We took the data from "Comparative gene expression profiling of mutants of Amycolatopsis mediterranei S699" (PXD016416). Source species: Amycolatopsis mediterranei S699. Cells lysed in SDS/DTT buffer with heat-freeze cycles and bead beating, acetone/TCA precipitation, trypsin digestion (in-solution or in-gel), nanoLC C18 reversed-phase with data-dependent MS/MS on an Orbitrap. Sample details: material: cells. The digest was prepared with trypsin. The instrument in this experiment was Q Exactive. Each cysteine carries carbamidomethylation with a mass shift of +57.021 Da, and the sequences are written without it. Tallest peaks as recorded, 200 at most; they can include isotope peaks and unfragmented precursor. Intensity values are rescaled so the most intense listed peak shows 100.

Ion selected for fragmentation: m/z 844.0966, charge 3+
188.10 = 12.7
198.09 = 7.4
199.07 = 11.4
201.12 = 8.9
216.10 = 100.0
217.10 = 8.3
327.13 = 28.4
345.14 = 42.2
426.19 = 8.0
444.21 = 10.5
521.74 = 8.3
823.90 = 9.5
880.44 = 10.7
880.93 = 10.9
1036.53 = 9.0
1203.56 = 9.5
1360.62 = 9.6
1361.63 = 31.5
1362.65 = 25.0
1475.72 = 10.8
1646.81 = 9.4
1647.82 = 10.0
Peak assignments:
* 188.10 = a2
* 198.09 = b2-H2O
* 199.07 = b2-NH3
* 201.12 = int. SL
* 216.10 = b2
* 217.10 = b2 M+1
* 327.13 = b3-H2O
* 345.14 = b3
* 426.19 = b4-H2O
* 444.21 = b4
* 1360.62 = y12
Ranking: {"NTEVQSLITALGTGIHDEFDLEK": "60%"}